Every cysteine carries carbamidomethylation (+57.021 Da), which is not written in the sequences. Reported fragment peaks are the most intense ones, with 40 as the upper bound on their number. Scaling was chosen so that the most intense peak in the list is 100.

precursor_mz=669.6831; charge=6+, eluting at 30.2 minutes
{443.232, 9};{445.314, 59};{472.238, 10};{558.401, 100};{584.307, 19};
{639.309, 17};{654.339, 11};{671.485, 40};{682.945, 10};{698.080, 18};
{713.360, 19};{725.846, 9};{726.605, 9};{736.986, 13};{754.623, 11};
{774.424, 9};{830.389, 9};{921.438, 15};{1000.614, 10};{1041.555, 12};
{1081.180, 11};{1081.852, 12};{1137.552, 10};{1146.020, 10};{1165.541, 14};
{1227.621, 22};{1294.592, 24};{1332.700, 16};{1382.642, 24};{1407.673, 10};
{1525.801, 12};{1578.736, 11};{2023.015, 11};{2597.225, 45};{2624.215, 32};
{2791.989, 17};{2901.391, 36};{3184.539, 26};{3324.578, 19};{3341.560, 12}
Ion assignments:
y4 445.314
y5 558.401
y6 671.485
y10 1000.614
b6 713.360
b10 1165.541
b11 1294.592
b12 1407.673
b23 2624.215
b28 3184.539
b29+++ 1081.180
b30-H2O 3324.578
a10 1137.552
Hits:
1) SFVHLEPMSHELPCGHTQTVQAHYILNGGTLLGLKK: 90%
Elemental formula: C179H282N50O51S2 | Calculated monoisotopic mass: 4012.0451 Da | Error: +2.4 ppm | Bonds covered: 11 of 35 | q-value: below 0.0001 | Measured neutral mass: 4012.055 Da | Residues whose order the peaks leave open: S1-E6, P7-H10, P13-H23, Y24-L26, N27-G28, G33-K36

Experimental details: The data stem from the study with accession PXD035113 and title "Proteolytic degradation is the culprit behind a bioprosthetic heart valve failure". The sample is from Homo sapiens. Peptides were produced with trypsin as the protease. These spectra were measured on maXis.